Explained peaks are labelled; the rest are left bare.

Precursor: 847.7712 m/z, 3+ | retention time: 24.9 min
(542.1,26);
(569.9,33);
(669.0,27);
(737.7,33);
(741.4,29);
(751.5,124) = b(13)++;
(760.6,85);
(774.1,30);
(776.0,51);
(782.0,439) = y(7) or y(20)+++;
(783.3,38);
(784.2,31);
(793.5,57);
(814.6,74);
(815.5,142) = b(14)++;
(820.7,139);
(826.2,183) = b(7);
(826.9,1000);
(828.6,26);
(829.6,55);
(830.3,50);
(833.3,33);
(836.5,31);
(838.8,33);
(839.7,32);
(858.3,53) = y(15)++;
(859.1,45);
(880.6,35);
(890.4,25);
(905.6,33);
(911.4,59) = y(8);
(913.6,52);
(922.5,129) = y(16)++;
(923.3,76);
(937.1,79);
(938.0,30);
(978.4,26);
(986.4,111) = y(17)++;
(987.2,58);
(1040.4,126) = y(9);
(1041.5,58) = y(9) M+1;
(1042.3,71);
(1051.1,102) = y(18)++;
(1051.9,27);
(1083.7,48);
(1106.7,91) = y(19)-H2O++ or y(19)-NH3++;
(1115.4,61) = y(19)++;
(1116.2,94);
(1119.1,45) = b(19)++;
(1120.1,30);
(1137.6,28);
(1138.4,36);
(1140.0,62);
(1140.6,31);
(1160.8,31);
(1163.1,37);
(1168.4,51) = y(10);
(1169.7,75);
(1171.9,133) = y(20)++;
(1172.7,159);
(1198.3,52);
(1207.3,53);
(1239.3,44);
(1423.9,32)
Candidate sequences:
* VVLEEKKPMM[Oxidation]TAKEEISNYTGK | 0.50
* VVLEEKKPM[Oxidation]MTAKEEISNYTGK | 0.50
The peaks do not settle the modification site.
Source protein: Aldehyde-alcohol dehydrogenase (C8U37_1337, A0A2T5I843)
Location: 6-27
Species: Trichococcus patagoniensis
Measured neutral mass: 2540.292 Da

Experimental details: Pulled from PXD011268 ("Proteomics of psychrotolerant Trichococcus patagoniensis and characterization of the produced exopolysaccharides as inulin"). Sample from Trichococcus patagoniensis. Sample conditions: strain: DSM 18806T; material: cells; treatment: growth at 30 °C; extract: French press lysate, in-gel tryptic digest; fraction: gel slice a. Digestion protease: trypsin. Run on LTQ Orbitrap, fragmented with CID. Fragments were measured at unit resolution, so match them within 0.5 m/z.